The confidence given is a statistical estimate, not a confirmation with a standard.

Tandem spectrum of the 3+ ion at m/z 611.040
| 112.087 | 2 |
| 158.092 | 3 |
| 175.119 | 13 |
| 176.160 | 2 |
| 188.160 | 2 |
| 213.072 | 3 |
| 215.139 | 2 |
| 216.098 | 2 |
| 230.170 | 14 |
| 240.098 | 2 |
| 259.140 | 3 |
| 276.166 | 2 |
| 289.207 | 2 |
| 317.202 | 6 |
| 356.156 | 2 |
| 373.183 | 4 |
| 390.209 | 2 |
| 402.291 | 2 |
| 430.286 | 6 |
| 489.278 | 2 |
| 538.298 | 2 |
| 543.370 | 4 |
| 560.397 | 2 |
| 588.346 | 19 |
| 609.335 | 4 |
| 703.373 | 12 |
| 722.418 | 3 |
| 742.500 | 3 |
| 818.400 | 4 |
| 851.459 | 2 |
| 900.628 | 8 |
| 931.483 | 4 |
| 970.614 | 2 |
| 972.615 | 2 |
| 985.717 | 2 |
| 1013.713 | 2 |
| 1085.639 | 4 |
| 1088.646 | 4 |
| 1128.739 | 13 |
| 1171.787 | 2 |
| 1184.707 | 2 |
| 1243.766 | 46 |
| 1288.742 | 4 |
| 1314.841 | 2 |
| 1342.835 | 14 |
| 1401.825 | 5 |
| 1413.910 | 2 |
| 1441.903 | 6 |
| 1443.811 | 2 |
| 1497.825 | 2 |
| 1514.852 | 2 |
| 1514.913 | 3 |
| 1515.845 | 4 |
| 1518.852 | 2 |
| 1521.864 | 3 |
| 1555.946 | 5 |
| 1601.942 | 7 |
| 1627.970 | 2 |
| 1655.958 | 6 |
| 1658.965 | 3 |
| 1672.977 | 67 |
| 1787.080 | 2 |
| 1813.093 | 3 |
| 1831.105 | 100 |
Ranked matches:
1. (tmt)-SILK(tmt)IDDVVNTR - near certain, 99%
PTMs: a TMT 6/10/11-plex tag on the N-terminus and a TMT 6/10/11-plex tag on K4; Explained intensity: 68%; Bond coverage: 11 of 11; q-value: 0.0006; Source protein: T-complex protein 1 subunit delta (CCT4, P50991); Position in protein: 528-539; Measured neutral mass: 1830.098 Da; Residues whose order the peaks leave open: none
Annotation: y1 at 175.119 | y2 at 276.166 | y3 at 390.209 | y4 at 489.278 | y5 at 588.346 | y6 at 703.373 | y7 at 818.400 | y8 at 931.483 | y9 at 1288.742 | y10 at 1401.825 | y11 at 1514.913 | b1 at 317.202 | b2 at 430.286 | b3 at 543.370 | b4 at 900.628 | b5 at 1013.713 | b6 at 1128.739 | b7 at 1243.766 | b8 at 1342.835 | b9 at 1441.903 | b10 at 1555.946 | y1-NH3 at 158.092 | y2-NH3 at 259.140 | y3-NH3 at 373.183 | a1 at 289.207 | a2 at 402.291 | a5 at 985.717 | a8 at 1314.841 | a9 at 1413.910 | prec at 1831.105 | int NT at 216.098 | imm R-NH3 at 112.087 | tag ion at 230.170

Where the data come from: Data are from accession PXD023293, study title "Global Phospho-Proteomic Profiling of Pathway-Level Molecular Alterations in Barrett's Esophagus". Sample species: Homo sapiens. Conditions of this sample: material: esophageal biopsy; multiplexed: Barrett's esophagus, paired adjacent normal and non-Barrett's control biopsies. Protein digestion was performed with trypsin. The instrument was Q Exactive HF-X. The peak lists were processed by MaxQuant, which moves fragments of known charge to their 1+ m/z.